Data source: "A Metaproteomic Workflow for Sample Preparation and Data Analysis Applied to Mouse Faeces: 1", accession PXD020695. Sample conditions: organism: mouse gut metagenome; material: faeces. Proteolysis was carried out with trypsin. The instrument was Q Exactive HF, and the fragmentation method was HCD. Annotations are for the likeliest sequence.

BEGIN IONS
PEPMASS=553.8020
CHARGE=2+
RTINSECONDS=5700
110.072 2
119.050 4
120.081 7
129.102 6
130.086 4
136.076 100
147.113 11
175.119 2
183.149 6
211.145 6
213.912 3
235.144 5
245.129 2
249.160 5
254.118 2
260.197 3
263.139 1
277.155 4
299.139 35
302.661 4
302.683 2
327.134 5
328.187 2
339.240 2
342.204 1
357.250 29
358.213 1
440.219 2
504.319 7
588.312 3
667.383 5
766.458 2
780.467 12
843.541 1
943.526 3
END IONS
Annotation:
m/z 120.081: imm F
m/z 129.102: y1-H2O
m/z 130.086: y1-NH3
m/z 136.076: imm Y
m/z 147.113: y1
m/z 183.149: internal PL-CO
m/z 211.145: internal PL
m/z 245.129: internal FP
m/z 249.160: internal YL-CO
m/z 260.197: y2
m/z 277.155: internal YL
m/z 299.139: a2
m/z 327.134: b2
m/z 339.240: y3-H2O
m/z 357.250: y3
m/z 358.213: internal FPL
m/z 440.219: b3
m/z 504.319: y4
m/z 667.383: y5
m/z 780.467: y6
m/z 943.526: y7
First choice: YYLYFPLK
Posterior probability: 99%
Modified residues: none; Precursor error: +4.2 ppm; Share of listed intensity explained: 88%; Cleavages seen: 7 of 7; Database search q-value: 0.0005; Observed mass: 1105.589 Da; Residues whose order the peaks leave open: none